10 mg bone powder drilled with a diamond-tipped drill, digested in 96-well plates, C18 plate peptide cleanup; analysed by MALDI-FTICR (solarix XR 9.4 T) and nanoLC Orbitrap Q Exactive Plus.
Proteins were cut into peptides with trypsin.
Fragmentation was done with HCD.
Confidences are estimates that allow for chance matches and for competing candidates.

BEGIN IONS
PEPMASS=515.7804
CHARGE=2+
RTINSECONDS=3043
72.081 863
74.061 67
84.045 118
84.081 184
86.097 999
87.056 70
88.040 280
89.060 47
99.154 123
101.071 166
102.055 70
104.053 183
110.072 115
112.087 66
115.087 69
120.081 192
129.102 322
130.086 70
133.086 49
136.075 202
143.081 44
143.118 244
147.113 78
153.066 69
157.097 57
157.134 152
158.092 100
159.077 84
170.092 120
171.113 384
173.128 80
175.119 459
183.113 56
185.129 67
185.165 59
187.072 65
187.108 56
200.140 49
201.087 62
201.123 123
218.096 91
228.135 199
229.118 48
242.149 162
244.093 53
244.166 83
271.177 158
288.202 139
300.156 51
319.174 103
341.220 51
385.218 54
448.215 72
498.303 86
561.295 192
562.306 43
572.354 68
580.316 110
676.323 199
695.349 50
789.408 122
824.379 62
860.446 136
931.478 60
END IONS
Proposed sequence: VAALDLESGR
Match confidence: near certain
Other candidates: none found
Modified residues: none | Molecular formula: C43H75N13O16 | Intensity explained: 57% | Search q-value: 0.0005 | Neutral mass: 1029.546 Da
Matched peaks: 72.081 = V immonium | 84.045 = E-H2O immonium | 86.097 = L/I immonium | 88.040 = D immonium | 102.055 = E immonium | 112.087 = R-NH3 immonium | 115.087 = AA-CO internal | 143.081 = AA internal | 143.118 = a2 | 157.134 = AL-CO internal | 158.092 = y1-NH3 | 171.113 = b2 | 175.119 = y1 | 185.129 = AL internal | 201.123 = LD-CO internal | 229.118 = LD internal | 242.149 = b3 | 300.156 = ALD internal | 319.174 = y3 | 448.215 = y4 | 561.295 = y5 | 676.323 = y6 | 789.408 = y7 | 860.446 = y8 | 931.478 = y9